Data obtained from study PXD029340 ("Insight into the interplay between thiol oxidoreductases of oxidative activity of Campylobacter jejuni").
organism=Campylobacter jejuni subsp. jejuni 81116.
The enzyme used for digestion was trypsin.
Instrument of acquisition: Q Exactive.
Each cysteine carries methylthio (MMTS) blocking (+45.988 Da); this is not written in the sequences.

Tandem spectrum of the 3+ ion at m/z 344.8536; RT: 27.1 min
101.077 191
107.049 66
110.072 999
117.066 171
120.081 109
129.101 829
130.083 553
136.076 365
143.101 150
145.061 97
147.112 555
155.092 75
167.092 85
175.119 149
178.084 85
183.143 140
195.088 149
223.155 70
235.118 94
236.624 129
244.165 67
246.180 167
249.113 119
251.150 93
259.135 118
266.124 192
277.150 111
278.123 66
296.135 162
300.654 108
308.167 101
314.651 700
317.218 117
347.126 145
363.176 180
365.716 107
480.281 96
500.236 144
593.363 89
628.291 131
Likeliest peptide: GSTGHLYAVK (confidence 0.99)
Mods: none
Monoisotopic mass: 1031.5400 Da
Mass error: -1.0 ppm
Explained intensity: 47%
Backbone bonds with an ion: 7 of 9
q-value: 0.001
Residues the ladder does not order: G1-S2, T3-G4
Assignments:
110.072 immonium H
129.101 y1-H2O
147.112 y1
136.076 immonium Y
117.066 a2
246.180 y2
296.135 TGH internal
317.218 y3
365.716 y6^2
145.061 b2
480.281 y4
593.363 y5
278.123 TGH-H2O internal